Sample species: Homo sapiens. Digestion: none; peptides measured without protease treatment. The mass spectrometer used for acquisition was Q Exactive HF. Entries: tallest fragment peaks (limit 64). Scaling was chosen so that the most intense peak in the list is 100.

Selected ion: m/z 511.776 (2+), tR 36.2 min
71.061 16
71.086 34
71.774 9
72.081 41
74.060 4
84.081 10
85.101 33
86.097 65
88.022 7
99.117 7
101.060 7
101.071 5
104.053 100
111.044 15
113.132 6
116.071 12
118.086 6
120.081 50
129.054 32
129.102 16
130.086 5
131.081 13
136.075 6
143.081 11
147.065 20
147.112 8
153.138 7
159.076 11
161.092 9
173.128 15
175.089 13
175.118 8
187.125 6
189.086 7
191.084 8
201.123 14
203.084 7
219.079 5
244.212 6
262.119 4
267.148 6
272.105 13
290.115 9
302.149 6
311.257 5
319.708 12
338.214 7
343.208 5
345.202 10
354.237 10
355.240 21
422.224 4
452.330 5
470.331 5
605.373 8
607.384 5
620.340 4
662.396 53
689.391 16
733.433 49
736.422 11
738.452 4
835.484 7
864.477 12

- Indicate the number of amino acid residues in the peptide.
  Number of residues: 9.

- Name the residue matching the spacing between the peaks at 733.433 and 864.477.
  The interval measures 131.044 and matches methionine (M), residue mass 131.040.

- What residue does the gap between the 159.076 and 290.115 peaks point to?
  With a residue mass of 131.040, methionine (M) matches the gap of 131.039.

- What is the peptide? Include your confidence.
  1. TGMALNFIR | 90%

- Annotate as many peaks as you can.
  175.118 = y1 | 662.396 = y5 | 733.433 = y6 | 864.477 = y7 | 159.076 = b2 | 290.115 = b3 | 272.105 = b3-H2O | 74.060 = a1 | 131.081 = a2 | 262.119 = a3 | 175.089 = int. MA-CO | 203.084 = int. MA | 86.097 = immonium L/I | 104.053 = immonium M | 120.081 = immonium F

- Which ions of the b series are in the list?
  b2 and b3.

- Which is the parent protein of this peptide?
  Collagen alpha-1(XII) chain (COL12A1, Q99715), residues 1278 to 1286.